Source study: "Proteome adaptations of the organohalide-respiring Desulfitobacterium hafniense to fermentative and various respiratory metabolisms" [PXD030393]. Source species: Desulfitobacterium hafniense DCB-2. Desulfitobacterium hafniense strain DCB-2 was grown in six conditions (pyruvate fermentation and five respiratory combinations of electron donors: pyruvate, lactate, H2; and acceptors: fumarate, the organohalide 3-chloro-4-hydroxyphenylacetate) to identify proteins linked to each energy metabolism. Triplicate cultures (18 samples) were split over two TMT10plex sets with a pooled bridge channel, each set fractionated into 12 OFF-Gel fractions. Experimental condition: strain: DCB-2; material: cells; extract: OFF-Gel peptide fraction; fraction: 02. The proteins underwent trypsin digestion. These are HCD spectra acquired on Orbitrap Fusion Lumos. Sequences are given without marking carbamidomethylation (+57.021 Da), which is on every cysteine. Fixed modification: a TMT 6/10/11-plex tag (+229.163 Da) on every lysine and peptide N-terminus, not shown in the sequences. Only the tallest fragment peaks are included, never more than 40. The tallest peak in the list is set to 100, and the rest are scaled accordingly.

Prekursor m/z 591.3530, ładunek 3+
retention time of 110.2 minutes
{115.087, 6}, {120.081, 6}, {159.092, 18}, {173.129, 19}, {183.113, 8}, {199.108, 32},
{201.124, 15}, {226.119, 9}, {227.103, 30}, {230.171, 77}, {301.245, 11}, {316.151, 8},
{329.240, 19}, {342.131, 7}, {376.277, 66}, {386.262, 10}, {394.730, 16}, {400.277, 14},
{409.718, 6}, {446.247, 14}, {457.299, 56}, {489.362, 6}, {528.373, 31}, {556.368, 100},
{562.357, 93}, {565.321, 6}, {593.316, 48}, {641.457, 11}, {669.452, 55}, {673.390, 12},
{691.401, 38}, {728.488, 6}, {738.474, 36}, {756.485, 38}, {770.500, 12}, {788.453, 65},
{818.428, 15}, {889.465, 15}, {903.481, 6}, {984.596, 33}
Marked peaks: 159.09 is imm. W, 173.13 is int(LS-CO), 183.11 is int(LS-H2O), 199.11 is int(PE-CO), 201.12 is int(LS), 227.10 is int(PE), 230.17 is intact tag, 301.25 is a1+, 316.15 is int(SLD), 329.24 is b1+, 342.13 is int(DPE), 376.28 is y1+, 394.73 is y4++, 400.28 is b2+, 457.30 is b3+, 528.37 is a4+, 556.37 is b4+, 562.36 is y2+, 641.46 is a5+, 669.45 is b5+, 673.39 is y3-H2O+, 691.40 is y3+, 728.49 is a6+, 738.47 is b6-H2O+, 756.49 is b6+, 788.45 is y4+, 903.48 is y5+, 984.60 is b8+
Suggested sequence: VAGVLSLDPEWK, 99%
Modifications: only the fixed ones; Explained intensity: 86%; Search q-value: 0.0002; From protein: pPIWI-RE three-gene island domain-containing protein (Dhaf_0646, B8FVS5); Neutral mass: 1771.037 Da